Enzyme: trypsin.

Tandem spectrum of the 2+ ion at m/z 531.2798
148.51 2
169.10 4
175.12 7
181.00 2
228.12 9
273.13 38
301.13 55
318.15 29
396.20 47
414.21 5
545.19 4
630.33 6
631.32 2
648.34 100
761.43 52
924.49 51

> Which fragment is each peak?
175.12 [y1]; 648.34 [y6]; 761.43 [y7]; 924.49 [y8]; 301.13 [b2]; 414.21 [b3]; 630.33 [y6-H2O]; 631.32 [y6-NH3]; 396.20 [b3-H2O]; 273.13 [a2]; 169.10 [int. PA]

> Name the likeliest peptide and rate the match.
HYIPAFASR 99%

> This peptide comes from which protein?
Serine carboxypeptidase-like 49 (SCPL49, P32826), residues 233 to 241 (not unique: other genes encoding it, 1).

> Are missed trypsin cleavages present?
Zero missed sites.

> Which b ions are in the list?
b2 and b3.

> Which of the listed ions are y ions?
y1, y6, y7 and y8.